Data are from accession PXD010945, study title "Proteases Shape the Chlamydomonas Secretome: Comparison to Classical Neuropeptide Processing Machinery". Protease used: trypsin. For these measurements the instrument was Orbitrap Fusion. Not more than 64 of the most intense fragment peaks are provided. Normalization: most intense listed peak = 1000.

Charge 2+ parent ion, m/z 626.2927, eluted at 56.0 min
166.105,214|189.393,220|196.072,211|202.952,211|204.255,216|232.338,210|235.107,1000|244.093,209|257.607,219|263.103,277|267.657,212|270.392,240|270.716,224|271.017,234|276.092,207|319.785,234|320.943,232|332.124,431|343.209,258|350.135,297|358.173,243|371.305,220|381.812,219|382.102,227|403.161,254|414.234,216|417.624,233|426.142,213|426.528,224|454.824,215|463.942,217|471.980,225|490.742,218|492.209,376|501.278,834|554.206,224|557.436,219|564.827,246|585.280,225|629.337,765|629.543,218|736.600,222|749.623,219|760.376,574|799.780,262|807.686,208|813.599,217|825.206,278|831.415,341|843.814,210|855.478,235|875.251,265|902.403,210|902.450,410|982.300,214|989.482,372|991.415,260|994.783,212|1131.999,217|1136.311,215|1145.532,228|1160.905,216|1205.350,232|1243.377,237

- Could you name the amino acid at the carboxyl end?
  Arginine, written R.

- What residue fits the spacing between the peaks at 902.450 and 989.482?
  Subtraction gives 87.032, which matches the residue mass of serine (S) (87.032).

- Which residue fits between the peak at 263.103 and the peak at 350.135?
  The two peaks differ by 87.032; this matches serine (S), residue mass 87.032.

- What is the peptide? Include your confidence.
  1. DFSAAMQSAPAR, probability 99%

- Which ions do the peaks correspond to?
  y3 = 343.209 | y5 = 501.278 | y6 = 629.337 | y7 = 760.376 | y8 = 831.415 | y9 = 902.450 | y10 = 989.482 | b2 = 263.103 | b3 = 350.135 | b5 = 492.209 | b3-H2O = 332.124 | b4-H2O = 403.161 | a2 = 235.107

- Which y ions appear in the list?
  y3, y5, y6, y7, y8, y9 and y10.

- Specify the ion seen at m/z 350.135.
  m/z 350.135, ion b3, the first 3 residues (DFS), charge 1+.

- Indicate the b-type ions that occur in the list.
  b2, b3 and b5.

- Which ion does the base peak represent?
  The signal at m/z 235.107 is annotated a2: the first 2 residues (DF), charge 1+, minus CO.